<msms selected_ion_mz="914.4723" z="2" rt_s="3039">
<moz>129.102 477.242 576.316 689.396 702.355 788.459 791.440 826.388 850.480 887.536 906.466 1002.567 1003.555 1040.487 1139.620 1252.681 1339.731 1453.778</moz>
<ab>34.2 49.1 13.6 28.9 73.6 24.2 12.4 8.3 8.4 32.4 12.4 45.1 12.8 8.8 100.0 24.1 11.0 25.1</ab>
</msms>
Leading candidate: MDKNSIHDVVLVGGSTR, near certain
Formula: C76H130N24O26S
Monoisotopic mass: 1826.9309 Da
Share of listed intensity explained: 68%
Backbone bonds with an ion: 10 of 16
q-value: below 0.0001
From protein: Uncharacterized protein (LOC101247151, A0A3Q7HZV3)
Protein positions: 332-348
Observed mass: 1826.930 Da
Peak labels:
477.242  y5
576.316  y6
689.396  y7
788.459  y8
791.440  y15²⁺
826.388  b7
887.536  y9
1002.567  y10
1040.487  b9
1139.620  y11
1339.731  y13
1453.778  y14

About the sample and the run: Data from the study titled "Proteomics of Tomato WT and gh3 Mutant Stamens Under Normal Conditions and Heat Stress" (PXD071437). The biological material was derived from Solanum lycopersicum. The protease here was trypsin. Spectrometer: Q Exactive.